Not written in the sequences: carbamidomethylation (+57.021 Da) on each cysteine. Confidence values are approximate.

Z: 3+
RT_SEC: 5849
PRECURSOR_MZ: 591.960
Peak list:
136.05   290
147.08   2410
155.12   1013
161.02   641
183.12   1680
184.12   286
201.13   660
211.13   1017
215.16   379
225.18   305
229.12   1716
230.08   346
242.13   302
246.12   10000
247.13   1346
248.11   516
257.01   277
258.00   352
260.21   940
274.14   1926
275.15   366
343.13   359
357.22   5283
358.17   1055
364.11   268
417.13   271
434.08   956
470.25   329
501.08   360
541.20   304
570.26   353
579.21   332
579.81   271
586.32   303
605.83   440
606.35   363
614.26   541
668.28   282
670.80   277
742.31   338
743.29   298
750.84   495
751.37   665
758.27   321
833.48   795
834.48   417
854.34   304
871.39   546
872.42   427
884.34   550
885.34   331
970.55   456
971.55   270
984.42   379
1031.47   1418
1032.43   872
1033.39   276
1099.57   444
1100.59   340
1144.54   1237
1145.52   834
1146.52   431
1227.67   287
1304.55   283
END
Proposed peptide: CLCIQEHSEFIPLK - 99%
Modifications: only the fixed ones
Molecular formula: C78H124N20O23S2
Matched intensity: 55%
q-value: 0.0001
Source protein: C-X-C motif chemokine 15 (Cxcl15, Q9WVL7)
Residues: 30-43
Organism: Mus musculus
Fragment assignments: 147.08 y1 | 242.13 y2-H2O | 246.12 a2 | 260.21 y2 | 274.14 b2 | 357.22 y3 | 358.17 y3 isotope | 434.08 b3 | 470.25 y4 | 570.26 b9-H2O++ | 579.21 b9++ | 614.26 y10++ | 670.80 y11++ | 750.84 y12++ | 833.48 y7 | 834.48 y7 isotope | 970.55 y8 | 971.55 y8 isotope | 1099.57 y9 | 1100.59 y9 isotope | 1227.67 y10 | 1304.55 b10

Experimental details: Sample from Mus musculus. Proteolysis was carried out with trypsin. The fragment scans are low resolution (about ±0.5 m/z).